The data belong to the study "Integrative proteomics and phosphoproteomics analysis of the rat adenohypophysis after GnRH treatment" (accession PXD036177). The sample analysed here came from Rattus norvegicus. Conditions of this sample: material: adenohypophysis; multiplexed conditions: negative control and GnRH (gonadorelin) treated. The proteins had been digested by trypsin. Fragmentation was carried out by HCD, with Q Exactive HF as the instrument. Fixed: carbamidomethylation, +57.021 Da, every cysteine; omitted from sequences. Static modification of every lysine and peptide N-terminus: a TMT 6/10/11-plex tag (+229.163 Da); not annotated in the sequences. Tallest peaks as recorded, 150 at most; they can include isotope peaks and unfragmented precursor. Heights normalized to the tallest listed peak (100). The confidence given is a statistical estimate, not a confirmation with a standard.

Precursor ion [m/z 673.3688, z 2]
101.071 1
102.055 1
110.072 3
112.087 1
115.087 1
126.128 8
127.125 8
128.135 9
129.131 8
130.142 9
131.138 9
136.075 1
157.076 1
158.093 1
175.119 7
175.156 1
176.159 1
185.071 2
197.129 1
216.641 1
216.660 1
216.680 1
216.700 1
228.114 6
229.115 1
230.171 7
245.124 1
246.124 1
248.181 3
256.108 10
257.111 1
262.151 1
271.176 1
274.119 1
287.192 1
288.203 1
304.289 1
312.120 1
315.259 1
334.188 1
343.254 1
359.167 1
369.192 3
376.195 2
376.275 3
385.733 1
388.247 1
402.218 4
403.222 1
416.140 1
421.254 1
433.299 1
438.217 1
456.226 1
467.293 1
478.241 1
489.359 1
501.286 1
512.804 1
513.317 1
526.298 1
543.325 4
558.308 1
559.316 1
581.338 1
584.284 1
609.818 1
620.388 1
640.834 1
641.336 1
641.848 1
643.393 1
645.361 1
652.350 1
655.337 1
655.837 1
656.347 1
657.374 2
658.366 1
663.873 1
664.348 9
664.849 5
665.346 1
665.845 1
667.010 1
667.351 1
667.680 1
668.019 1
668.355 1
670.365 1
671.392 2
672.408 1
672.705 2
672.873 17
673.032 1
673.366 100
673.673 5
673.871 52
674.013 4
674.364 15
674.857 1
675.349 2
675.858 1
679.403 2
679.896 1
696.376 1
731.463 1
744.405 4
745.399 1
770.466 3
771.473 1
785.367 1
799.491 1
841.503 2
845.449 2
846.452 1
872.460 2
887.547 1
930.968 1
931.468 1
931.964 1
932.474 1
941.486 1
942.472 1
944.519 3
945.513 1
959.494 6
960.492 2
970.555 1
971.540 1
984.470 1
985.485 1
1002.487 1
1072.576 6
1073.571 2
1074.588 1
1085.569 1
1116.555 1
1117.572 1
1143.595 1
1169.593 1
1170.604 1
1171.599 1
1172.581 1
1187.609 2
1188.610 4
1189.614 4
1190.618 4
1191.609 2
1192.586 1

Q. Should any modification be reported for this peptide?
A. No modifications to list.

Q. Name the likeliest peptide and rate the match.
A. GDVGLVAENSR [99%]

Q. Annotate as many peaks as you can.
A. immonium E (102.055), immonium R-NH3 (112.087), reporter ion (126.128), reporter ion (127.125), reporter ion (128.135), reporter ion (129.131), reporter ion (130.142), reporter ion (131.138), y1-NH3 (158.093), y1 (175.119), whole tag (230.171), y2-NH3 (245.124), y2 (262.151), b1 (287.192), y3-NH3 (359.167), y3 (376.195), b2 (402.218), b2 isotope (403.222), b3 (501.286), b4 (558.308), b5 (671.392), precursor²⁺ (673.366), precursor²⁺ isotope (673.871), y6 (675.349), b6 (770.466), b6 isotope (771.473), b7 (841.503), y8 (845.449), y8 isotope (846.452), y9 (944.519), b8 (970.555)

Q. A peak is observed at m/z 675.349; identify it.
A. The ion at m/z 675.349 is y6, corresponding to the last 6 residues (VAENSR), charge 1+.